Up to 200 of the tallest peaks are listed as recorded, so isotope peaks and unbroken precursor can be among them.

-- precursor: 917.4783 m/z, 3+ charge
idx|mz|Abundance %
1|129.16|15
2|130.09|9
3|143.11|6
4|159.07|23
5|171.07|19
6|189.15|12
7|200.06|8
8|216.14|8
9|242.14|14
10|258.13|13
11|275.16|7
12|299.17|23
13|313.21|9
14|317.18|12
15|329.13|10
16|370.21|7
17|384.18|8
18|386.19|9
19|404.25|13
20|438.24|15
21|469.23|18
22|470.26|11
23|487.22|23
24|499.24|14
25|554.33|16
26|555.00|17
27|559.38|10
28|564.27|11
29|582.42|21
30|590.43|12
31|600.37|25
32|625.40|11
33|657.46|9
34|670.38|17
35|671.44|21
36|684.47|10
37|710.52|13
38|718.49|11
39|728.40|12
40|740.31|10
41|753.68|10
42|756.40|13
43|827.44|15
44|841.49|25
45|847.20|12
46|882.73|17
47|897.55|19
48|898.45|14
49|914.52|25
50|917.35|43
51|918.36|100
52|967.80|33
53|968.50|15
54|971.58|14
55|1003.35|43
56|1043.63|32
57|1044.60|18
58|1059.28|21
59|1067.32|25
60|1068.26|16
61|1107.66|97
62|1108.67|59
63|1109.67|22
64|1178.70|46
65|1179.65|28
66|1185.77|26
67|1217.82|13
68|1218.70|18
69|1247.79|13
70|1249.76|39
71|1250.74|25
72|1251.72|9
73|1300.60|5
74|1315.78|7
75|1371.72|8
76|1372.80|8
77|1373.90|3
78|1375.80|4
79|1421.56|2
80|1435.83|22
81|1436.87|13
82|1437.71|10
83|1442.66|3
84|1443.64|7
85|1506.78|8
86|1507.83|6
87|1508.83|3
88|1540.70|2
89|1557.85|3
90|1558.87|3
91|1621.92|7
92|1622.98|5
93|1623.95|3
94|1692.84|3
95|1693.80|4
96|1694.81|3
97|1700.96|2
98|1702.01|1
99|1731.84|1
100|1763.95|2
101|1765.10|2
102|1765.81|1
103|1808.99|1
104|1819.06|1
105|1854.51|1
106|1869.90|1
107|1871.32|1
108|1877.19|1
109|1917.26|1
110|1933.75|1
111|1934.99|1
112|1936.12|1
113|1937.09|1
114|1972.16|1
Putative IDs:
1. STQSTLQAGLAADAWAAPIAM(ox)QIYKK: 99%
Mods: oxidation on M21
Elemental formula: C122H196N32O38S
Calculated mass: 2749.4109 Da
Bond coverage: 17 of 25
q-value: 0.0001
Neutral mass: 2749.413 Da
Residues the ladder does not order: S1-T2, T5-L6, G9-L10, P18-I19, A20-I23
Peaks accounted for: 275.16 y2 | 438.24 y3 | 897.55 y7 | 1107.66 y9 | 554.33 y9^2 | 1178.70 y10 | 1249.76 y11 | 625.40 y11^2 | 1435.83 y12 | 1506.78 y13 | 1621.92 y14 | 1692.84 y15 | 847.20 y15^2 | 1763.95 y16 | 882.73 y16^2 | 967.80 y18^2 | 1003.35 y19^2 | 1067.32 y20^2 | 1217.82 y23^2 | 189.15 b2 | 317.18 b3 | 404.25 b4 | 1315.78 b14 | 129.16 y1-H2O | 258.13 y2-NH3 | 171.07 b2-H2O | 299.17 b3-H2O | 386.19 b4-H2O | 487.22 b5-H2O | 600.37 b6-H2O | 728.40 b7-H2O | 718.49 y12^2 or a7 | 159.07 immonium W | 1108.67 y9 isotope | 1179.65 y10 isotope | 1250.74 y11 isotope | 1436.87 y12 isotope | 1507.83 y13 isotope | 1622.98 y14 isotope | 1693.80 y15 isotope | 1765.10 y16 isotope

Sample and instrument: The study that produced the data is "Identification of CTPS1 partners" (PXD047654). Sample source (organism): Homo sapiens. Sample conditions: strain: HEK293T; material: cells; extract: GFP-Trap immunoprecipitate, on-bead tryptic digest. Cleaved with trypsin. Fragmentation by HCD; spectra measured on Orbitrap Fusion. Fragment m/z values are accurate only to about 0.5.